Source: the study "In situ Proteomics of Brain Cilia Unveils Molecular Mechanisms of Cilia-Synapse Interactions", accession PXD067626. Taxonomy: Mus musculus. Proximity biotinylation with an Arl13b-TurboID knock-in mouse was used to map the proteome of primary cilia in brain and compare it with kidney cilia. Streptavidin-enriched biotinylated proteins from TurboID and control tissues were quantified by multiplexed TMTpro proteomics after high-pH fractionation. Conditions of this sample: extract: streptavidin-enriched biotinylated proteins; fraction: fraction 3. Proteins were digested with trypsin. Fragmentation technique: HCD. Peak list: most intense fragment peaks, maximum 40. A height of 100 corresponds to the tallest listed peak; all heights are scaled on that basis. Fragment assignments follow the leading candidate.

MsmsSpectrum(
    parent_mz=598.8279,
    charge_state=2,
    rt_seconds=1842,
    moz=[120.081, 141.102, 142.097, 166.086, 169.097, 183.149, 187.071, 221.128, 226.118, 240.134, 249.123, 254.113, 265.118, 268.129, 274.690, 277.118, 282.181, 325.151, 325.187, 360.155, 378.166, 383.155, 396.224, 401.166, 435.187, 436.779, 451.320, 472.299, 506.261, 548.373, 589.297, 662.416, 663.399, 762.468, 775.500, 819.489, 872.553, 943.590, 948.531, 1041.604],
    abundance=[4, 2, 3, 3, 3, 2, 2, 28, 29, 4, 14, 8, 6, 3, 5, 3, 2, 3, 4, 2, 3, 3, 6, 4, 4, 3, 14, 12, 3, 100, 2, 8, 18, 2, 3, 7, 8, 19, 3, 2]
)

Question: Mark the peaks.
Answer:
m/z 120.081: immonium F
m/z 187.071: internal-EG
m/z 221.128: a2
m/z 249.123: b2
m/z 277.118: internal-FE
m/z 360.155: b3-H2O
m/z 378.166: b3
m/z 401.166: internal-EGVD
m/z 435.187: b4
m/z 451.320: y1
m/z 548.373: y2
m/z 663.399: y3
m/z 762.468: y4
m/z 819.489: y5
m/z 948.531: y6

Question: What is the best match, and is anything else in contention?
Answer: TFEGVDPK[+304.2071] - 0.99

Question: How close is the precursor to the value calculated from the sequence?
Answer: Error in ppm: +0.3 (calculated m/z 598.8277).

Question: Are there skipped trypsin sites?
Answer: The peptide contains none.

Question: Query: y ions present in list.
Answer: y1, y2, y3, y4, y5 and y6.